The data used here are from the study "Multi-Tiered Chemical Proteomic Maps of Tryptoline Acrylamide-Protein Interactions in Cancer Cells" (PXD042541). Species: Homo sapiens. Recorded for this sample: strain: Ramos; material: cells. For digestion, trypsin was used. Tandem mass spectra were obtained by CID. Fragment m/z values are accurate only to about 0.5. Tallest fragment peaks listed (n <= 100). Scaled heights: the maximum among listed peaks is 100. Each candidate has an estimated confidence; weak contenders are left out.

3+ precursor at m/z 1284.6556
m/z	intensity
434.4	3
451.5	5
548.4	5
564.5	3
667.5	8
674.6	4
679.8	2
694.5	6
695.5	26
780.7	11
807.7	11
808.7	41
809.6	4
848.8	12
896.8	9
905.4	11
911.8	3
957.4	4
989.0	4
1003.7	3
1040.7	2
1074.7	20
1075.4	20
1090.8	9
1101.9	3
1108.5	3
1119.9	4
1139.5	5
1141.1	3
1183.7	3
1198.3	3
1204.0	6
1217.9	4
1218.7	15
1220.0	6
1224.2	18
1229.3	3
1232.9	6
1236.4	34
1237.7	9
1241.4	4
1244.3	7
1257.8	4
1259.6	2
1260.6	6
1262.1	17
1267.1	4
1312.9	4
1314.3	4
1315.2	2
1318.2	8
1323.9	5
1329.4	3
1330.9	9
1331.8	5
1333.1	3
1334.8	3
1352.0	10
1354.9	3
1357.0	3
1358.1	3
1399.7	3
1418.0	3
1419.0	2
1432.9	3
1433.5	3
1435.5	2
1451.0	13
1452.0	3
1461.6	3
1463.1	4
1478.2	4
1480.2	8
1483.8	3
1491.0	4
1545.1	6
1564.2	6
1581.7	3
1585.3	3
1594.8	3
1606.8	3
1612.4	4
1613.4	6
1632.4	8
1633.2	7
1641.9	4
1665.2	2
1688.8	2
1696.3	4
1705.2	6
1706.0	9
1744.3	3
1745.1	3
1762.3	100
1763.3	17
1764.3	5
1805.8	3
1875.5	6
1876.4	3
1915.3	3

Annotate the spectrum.
| m/z | ion |
|---|---|
| 451.5 | y1 |
| 564.5 | y2 |
| 780.7 | y4 |
| 1040.7 | y6 |
| 848.8 | y12++ |
| 1074.7 | y16++ |
| 1262.1 | y20++ |
| 1318.2 | y21++ |
| 1432.9 | y23++ |
| 1762.3 | y29++ |
| 1330.9 | b12 |
| 1399.7 | b13-H2O |
| 1331.8 | b12 iso1 |

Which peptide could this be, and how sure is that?
SELLFPSDVQTLSTGEPLELPELGC(+57.02)VEMTDLK(+304.21) (99%)

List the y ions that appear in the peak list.
y1, y2, y4, y6, y12, y16, y20, y21, y23 and y29.

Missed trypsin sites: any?
No missed cleavages.

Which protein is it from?
Condensin complex subunit 2 (NCAPH, Q15003), residues 272 to 303.

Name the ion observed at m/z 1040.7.
m/z 1040.7 is identified as y6, representing the last 6 residues (EMTDLK), charge 1+.